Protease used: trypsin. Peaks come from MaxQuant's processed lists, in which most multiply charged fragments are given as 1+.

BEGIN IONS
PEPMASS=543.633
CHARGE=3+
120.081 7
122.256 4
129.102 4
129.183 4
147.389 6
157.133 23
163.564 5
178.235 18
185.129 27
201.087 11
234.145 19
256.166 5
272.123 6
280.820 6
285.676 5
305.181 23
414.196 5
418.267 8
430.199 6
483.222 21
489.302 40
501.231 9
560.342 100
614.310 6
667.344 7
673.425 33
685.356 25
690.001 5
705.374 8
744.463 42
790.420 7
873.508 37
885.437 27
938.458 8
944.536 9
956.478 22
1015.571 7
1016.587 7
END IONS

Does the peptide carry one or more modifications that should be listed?
Yes, list deamidation on N4.

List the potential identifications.
LASN(+0.98)GGLAAEALAALASK (prob. 95%)

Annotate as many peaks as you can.
y6 560.342; y8 744.463; y5 489.302; y9 873.508; y7 673.425; b10 885.437; b2 185.129; b8 685.356; a2 157.133; y3 305.181; b11 956.478; b6-H2O 483.222; y2 234.145; int(AE) 201.087; y10 944.536; b6 501.231; y4 418.267; b11-H2O 938.458; b8-H2O 667.344; y11 1015.571; b7 614.310; int(AAE) 272.123; int(LAA) 256.166; y1-H2O 129.102